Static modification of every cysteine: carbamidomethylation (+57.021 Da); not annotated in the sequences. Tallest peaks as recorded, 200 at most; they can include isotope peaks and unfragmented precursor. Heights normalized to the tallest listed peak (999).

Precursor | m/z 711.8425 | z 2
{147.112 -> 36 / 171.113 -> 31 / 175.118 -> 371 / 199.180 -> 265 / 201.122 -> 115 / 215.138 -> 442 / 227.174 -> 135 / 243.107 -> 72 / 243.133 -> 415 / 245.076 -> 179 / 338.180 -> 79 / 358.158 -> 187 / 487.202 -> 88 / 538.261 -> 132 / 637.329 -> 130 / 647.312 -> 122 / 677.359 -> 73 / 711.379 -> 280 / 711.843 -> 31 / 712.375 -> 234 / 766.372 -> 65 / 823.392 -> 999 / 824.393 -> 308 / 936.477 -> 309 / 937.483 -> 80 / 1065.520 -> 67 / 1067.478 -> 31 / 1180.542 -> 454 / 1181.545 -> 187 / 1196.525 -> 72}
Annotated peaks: [(823.392, "y7"), (1180.542, "y10"), (215.138, "a2"), (243.133, "b2"), (175.118, "y1"), (936.477, "y8"), (824.393, "y7 13C"), (358.158, "b3"), (1181.545, "y10 13C"), (245.076, "int. ED"), (538.261, "y4"), (637.329, "y5"), (487.202, "b4"), (937.483, "y8 13C"), (338.180, "y2"), (1065.520, "y9"), (766.372, "y6"), (711.843, "parent++"), (1067.478, "b10-H2O"), (171.113, "int. LG")]
Ranking:
#1 IEDQ[Deamidated]LGEVAEYR 0.99
Modified residues: deamidation on Q4; Elemental formula: C61H95N15O24; Theoretical neutral mass: 1421.6674 Da; Matched intensity: 77%; Cleavages seen: 9 of 11; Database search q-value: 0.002; Measured neutral mass: 1421.670 Da

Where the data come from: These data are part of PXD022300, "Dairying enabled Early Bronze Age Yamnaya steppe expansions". The sample: organism: Homo sapiens; material: dental calculus (ancient). The digest was prepared with trypsin. Acquisition was done on Q Exactive HF.